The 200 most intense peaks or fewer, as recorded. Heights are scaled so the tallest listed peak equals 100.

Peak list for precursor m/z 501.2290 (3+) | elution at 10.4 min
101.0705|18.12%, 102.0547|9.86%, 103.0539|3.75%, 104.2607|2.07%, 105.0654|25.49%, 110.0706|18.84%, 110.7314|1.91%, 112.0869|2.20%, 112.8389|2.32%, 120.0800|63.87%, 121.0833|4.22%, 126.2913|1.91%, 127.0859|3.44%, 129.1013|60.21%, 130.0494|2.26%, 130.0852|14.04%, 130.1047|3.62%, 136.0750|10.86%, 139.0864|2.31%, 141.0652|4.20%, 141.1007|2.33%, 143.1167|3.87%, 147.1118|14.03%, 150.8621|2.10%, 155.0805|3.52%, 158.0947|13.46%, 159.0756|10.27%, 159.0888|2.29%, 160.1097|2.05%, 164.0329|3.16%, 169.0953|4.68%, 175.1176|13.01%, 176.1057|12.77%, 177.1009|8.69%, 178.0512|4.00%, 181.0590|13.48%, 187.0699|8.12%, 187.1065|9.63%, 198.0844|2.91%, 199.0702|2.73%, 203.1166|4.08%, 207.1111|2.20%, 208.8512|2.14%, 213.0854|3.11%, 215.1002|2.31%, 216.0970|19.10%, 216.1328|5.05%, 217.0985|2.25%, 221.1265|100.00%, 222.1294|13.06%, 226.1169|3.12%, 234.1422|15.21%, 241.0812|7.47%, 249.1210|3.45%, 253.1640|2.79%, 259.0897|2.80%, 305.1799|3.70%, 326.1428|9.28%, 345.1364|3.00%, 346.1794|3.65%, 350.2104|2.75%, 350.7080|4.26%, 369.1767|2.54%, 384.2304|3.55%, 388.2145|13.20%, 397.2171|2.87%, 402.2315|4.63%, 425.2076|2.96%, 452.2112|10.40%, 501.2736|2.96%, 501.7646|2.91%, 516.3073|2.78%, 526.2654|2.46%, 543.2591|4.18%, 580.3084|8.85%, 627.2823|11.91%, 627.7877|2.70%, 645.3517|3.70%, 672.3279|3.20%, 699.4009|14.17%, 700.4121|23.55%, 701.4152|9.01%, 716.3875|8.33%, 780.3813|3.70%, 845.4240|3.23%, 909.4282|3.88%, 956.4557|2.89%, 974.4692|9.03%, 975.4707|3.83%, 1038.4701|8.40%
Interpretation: TFSQEEAEKM(ox)ASK
Estimated confidence: 99%
PTMs: oxidation on M10
Monoisotopic mass: 1500.6766 Da
Backbone bonds with an ion: 9 of 12
Organism: Streptomyces coelicolor
Observed mass: 1500.665 Da
Order not fixed by the main ion series: T1-F2, S3-Q4, A7-E8
Peak labels: Imm-Q = 101.0705, Imm-E = 102.0547, Imm-F = 120.0800, Imm-F isotope = 121.0833, y1-H2O = 129.1013, y1-NH3 = 130.0852, y1-H2O isotope = 130.1047, y1 = 147.1118, y2-H2O = 216.1328, a2 = 221.1265, a2 isotope = 222.1294, y2 = 234.1422, b2 = 249.1210, y3 = 305.1799, internal SQE = 345.1364, y4-CH4SO = 388.2145, y4 = 452.2112, y5-CH4SO = 516.3073, y5 = 580.3084, y11^2 = 627.2823, y11^2 isotope = 627.7877, y6-CH4SO = 645.3517, y7-CH4SO = 716.3875, y7 = 780.3813, y8-CH4SO = 845.4240, y8 = 909.4282, y9-CH4SO = 974.4692, y9-CH4SO isotope = 975.4707, y9 = 1038.4701

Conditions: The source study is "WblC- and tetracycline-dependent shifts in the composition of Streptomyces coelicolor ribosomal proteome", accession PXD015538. Sample origin: Streptomyces coelicolor A3(2). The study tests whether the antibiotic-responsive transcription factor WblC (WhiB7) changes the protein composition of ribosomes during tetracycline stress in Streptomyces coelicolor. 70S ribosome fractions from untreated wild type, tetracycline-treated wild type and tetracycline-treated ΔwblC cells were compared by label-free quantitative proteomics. Experimental condition: strain: A3(2); material: 70S ribosome fraction; genotype: wblC deletion mutant; treatment: tetracycline; dose: 0.25 µg/ml; time: 2 h. Enzymatic digestion was performed using trypsin. Instrument and fragmentation method: Q Exactive, HCD.